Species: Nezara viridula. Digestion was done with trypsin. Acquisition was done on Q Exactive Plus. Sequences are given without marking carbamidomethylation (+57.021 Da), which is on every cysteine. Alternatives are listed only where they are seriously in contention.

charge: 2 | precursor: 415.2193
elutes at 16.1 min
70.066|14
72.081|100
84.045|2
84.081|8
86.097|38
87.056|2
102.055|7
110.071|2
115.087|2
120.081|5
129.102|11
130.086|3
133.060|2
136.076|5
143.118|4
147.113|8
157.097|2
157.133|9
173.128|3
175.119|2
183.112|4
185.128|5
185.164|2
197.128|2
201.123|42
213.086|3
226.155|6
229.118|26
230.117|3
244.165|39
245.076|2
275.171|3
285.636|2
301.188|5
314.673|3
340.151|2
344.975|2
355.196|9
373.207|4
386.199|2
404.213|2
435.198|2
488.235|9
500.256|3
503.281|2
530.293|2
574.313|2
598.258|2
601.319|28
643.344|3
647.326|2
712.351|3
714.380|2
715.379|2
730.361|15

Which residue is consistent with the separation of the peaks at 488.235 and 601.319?
The residue mass of leucine or isoleucine (L/I) is 113.084, which matches the gap of 113.084.

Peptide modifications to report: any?
Modifications to report: none.

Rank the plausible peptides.
VEIDEPK, 99%

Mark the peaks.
[(72.081, "immonium V"), (201.123, "a2"), (244.165, "y2"), (86.097, "immonium L/I"), (601.319, "y5"), (229.118, "b2"), (730.361, "y6"), (70.066, "immonium P"), (129.102, "y1-H2O"), (488.235, "y4"), (355.196, "y3-H2O"), (84.081, "immonium K-NH3"), (147.113, "y1"), (102.055, "immonium E"), (226.155, "y2-H2O"), (373.207, "y3"), (712.351, "y6-H2O"), (130.086, "y1-NH3"), (84.045, "immonium E-H2O"), (245.076, "internal DE")]